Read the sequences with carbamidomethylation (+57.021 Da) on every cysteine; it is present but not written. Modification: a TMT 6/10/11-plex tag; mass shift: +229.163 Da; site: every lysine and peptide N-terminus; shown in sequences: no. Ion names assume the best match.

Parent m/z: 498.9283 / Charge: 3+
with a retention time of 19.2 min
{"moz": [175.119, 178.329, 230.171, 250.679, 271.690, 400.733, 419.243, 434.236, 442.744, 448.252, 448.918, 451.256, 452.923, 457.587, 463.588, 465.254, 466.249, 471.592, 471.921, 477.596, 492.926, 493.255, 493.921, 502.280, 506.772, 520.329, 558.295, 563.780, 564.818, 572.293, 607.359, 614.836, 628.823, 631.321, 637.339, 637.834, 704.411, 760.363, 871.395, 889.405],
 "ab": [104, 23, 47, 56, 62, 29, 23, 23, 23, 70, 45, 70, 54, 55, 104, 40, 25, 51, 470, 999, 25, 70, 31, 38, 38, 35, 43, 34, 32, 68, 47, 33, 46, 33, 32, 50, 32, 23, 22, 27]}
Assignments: [(175.119, "y1 +R"), (419.243, "y3 +MI"), (271.690, "b2++ +RR"), (400.733, "b4++ +EE"), (465.254, "b5++ +E"), (502.280, "y4-CH4SO"), (631.321, "y5-CH4SO"), (760.363, "y6-CH4SO"), (889.405, "y7-CH4SO"), (477.596, "precursor-CH4SO+++"), (492.926, "precursor-H2O+++"), (493.255, "precursor-NH3+++"), (230.171, "whole tag")]
Plausible peptides:
1. RREEEM[Oxidation]MIR [good, 85%]
2. RREEEMM[Oxidation]IR [speculative, 5%]
Mods: oxidation on M6; Chemical formula: C57[13C]4H108N19[15N]O19S2; Calculated mass: 1493.7646 Da; Error: -1.0 ppm; Cleavages seen: 5 of 8; From protein: Splicing factor, proline- and glutamine-rich (SFPQ, P23246); Location: 573-581; Taxon: Homo sapiens; Order not shown by the fragments: R1-R2, M7-I8

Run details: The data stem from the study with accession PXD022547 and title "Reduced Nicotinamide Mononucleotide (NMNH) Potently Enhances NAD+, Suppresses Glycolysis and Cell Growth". Sample from Homo sapiens. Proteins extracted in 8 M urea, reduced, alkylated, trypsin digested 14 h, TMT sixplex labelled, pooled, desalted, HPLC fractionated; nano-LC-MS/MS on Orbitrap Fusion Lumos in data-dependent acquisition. Sample details: material: cultured cells. Peptides were generated by digestion with trypsin. Fragmentation: HCD; instrument: Orbitrap Fusion Lumos.